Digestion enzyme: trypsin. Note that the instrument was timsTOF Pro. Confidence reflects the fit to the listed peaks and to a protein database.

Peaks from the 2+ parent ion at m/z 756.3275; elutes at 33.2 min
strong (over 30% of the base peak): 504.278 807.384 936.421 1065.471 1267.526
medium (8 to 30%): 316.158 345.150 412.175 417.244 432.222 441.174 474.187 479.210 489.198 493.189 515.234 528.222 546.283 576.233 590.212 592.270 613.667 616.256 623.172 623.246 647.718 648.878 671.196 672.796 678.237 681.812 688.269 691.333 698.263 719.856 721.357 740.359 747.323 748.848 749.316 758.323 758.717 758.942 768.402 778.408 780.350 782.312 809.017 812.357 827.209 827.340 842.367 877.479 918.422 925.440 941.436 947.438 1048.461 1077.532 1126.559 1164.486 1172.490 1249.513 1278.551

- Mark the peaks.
  417.244 = y3 +ELR, 504.278 = y4 +S, 807.384 = y7 +STD, 936.421 = y8 +E, 1065.471 = y9 +E, 1267.526 = y11 +SD, 576.233 = b5, 918.422 = y8-H2O, 1249.513 = y11-H2O, 747.323 = p-H2O²⁺

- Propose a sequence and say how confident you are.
  MLSDEESTDSELR
Certainty: 99%
Other possibilities: -

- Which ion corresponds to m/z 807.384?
  At m/z 807.384: y7, corresponding to the last 7 residues (STDSELR), charge 1+.

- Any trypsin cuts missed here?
  None.

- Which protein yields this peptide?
  Programmed cell death 6-interacting protein isoform X1 (LOC106593672, A0ABM3CWN0, Salmo salar), residues 461 to 473; number of other genes with the same peptide: 1.